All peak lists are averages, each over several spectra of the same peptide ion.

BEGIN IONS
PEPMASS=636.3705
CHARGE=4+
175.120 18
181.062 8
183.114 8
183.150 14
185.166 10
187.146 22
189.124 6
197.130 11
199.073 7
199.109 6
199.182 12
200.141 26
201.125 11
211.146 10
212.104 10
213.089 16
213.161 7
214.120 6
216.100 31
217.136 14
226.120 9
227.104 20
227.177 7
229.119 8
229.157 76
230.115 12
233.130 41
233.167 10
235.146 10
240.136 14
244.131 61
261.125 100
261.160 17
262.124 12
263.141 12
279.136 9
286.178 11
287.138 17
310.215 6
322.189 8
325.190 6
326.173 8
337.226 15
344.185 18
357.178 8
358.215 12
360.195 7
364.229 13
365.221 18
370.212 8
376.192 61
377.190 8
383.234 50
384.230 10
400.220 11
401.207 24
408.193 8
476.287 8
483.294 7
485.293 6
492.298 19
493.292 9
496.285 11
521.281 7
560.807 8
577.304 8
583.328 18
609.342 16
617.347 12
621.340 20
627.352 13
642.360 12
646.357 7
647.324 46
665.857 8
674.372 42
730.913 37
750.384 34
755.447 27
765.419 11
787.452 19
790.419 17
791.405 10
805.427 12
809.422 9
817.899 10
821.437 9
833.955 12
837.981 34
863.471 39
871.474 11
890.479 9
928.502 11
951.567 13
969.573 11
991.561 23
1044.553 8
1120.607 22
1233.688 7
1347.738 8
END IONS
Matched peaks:
175.120,y1+ +R
322.189,y2+ +F
492.298,y4+ +GL
621.340,y5+ +E
750.384,y6+ +E
863.471,y7+ +I
991.561,y8+ +K
496.285,y8++
1120.607,y9+ +E
560.807,y9++
1233.688,y10+ +L
617.347,y10++
1347.738,y11+ +N
674.372,y11++
730.913,y12++ +L
787.452,y13++ +L
837.981,y14++ +T
216.100,b2+ +SQ
287.138,b3+ +A
400.220,b4+ +L
642.360,b6+ +KN
755.447,b7+ +L
969.573,b9+ +LT
485.293,b9++
665.857,y11-NH3++
199.073,b2-NH3+
951.567,b9-H2O+
476.287,b9-H2O++
357.178,internal NLE
Top candidate: SQALKNLLTLLNLEKIEEGLFR 0.99
PTMs: none
Molecular formula: C115H196N30O34
Monoisotopic mass: 2541.4530 Da
Share of listed intensity explained: 31%
Bonds covered: 18 of 21
Protein match: Acyl-CoA thioesterase 2 (tesB, P0AGG2)
Location: 2-23
Residues whose order the peaks leave open: S1-Q2, K5-N6, G19-L20

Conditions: The sample is from Escherichia coli. These are HCD spectra.